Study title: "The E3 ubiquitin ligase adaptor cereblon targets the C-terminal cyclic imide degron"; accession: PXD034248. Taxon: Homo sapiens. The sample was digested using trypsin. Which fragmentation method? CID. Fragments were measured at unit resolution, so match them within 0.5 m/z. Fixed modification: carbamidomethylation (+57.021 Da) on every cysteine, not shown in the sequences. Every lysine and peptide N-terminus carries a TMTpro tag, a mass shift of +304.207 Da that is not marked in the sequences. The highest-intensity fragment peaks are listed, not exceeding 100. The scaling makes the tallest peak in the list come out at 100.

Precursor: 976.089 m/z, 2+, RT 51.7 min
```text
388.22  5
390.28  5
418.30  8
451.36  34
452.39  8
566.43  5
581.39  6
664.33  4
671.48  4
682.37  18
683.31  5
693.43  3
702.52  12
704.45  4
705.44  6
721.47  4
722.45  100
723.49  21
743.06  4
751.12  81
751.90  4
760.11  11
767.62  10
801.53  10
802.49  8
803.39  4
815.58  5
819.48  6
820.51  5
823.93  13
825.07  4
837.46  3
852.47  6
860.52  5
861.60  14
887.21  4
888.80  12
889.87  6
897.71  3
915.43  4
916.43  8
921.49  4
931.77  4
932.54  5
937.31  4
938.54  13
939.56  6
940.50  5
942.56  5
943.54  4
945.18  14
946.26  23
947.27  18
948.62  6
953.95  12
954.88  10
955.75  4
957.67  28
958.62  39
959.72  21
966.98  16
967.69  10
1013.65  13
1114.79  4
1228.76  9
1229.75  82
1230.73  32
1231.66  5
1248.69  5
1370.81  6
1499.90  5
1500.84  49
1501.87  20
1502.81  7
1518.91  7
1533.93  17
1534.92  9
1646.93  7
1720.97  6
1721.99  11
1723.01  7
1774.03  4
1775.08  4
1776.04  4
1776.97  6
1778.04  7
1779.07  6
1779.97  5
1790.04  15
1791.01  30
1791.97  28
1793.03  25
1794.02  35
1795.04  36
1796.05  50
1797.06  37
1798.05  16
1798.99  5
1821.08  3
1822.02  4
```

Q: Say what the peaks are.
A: y(1) 451.36, y(2) 566.43, y(3) 722.45, y(4) 837.46, y(5) 938.54, y(6) 1370.81, y(7) 1533.93, y(7)++ 767.62, b(1) 418.30, b(2) 581.39, b(3) 1013.65, b(4) 1114.79, b(5) 1229.75, b(7) 1500.84, b(7)++ 751.12, y(3)-H2O 704.45, y(3)-NH3 705.44, y(4)-H2O 819.48, y(5)-NH3 921.49, a(1) 390.28, precursor-H2O++ 966.98, y(1) isotope 452.39, y(3) isotope 723.49, y(5) isotope 939.56, b(5) isotope 1230.73, b(7) isotope 1501.87, y(7) isotope 1534.92

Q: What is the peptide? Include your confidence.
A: IYKTDRDK
Assignment confidence: 0.99

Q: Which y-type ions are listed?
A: y1, y2, y3, y4, y5, y6 and y7.

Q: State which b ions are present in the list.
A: b1, b2, b3, b4, b5 and b7.

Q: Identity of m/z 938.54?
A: At m/z 938.54: y(5), corresponding to the last 5 residues (TDRDK), charge 1+.

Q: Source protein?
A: Ubiquitin-conjugating enzyme E2 D3 (UBE2D3, P61077), residues 126 to 133.